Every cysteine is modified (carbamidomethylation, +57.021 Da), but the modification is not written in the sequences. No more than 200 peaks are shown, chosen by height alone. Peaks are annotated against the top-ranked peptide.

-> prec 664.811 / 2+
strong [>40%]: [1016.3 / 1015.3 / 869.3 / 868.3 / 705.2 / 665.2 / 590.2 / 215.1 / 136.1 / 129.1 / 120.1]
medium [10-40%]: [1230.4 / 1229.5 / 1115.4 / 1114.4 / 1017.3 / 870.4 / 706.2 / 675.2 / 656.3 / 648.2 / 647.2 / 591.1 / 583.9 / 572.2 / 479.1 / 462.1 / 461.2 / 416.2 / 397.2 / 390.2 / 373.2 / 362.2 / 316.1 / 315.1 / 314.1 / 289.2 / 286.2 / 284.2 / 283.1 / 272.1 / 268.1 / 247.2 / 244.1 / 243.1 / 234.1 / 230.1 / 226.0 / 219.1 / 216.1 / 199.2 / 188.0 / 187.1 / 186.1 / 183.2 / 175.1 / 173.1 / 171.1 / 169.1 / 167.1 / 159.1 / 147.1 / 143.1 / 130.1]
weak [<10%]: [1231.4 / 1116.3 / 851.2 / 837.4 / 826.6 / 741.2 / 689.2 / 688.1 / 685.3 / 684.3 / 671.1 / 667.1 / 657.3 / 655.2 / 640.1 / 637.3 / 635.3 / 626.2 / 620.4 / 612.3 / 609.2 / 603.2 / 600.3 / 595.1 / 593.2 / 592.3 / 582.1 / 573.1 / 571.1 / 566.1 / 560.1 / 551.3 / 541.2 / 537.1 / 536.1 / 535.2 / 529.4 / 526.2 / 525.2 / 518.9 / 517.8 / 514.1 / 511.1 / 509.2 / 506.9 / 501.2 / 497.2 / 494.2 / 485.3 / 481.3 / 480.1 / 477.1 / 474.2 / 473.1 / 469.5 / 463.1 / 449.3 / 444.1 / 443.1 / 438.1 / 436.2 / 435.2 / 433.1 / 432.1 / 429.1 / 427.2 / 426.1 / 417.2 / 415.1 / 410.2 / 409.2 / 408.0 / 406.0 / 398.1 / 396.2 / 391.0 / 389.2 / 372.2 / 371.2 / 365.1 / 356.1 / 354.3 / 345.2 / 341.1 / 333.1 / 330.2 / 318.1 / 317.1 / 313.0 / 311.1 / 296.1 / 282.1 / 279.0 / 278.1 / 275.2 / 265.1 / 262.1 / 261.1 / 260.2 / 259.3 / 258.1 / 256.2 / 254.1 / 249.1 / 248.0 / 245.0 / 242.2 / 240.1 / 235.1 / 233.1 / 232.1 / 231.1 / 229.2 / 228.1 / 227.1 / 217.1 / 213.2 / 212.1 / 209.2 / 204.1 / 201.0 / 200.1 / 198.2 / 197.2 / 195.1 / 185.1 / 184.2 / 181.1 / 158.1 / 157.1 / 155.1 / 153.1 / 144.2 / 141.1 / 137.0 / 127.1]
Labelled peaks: 175.1 = y(1); 232.1 = y(2); 289.2 = y(3); 390.2 = y(4); 590.2 = y(6); 705.2 = y(7); 868.3 = y(8); 1015.3 = y(9); 1114.4 = y(10); 1229.5 = y(11); 215.1 = b(2); 314.1 = b(3); 157.1 = y(1)-H2O; 272.1 = y(3)-NH3; 296.1 = b(3)-H2O; 187.1 = a(2); 286.2 = a(3); 433.1 = a(4); 444.1 = y(5)-NH3 or b(4)-NH3; 461.2 = y(5) or b(4); 120.1 = immonium F; 136.1 = immonium Y; 591.1 = y(6) 13C; 706.2 = y(7) 13C; 1115.4 = y(10) 13C; 1230.4 = y(11) 13C
What it could be: {"VDVFYN[Deamidated]EATGGR": "firm, 99%"}
Modified residues: deamidation on N6
Chemical formula: C58H85N15O21
Calculated mass: 1327.6044 Da
Bonds covered: 10 of 11
Observed mass: 1327.607 Da
Order taken from the database: E7-A8

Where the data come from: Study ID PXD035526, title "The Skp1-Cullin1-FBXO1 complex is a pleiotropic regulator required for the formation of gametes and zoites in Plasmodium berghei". This one is from Plasmodium berghei anka. The study examines the role of the SKP1/Cullin1/FBXO1 E3 ubiquitin ligase complex across Plasmodium berghei development. These runs are anti-HA co-immunoprecipitations of HA-tagged complex components (for example RBX1, SKP1, FBXO1, FBXL2, CDPK1) from purified gametocytes or ookinetes, compared with untagged wild-type controls, to identify interacting proteins. Sample conditions: strain: ANKA; extract: anti-HA co-immunoprecipitation. The fragment scans are low resolution (about ±0.5 m/z).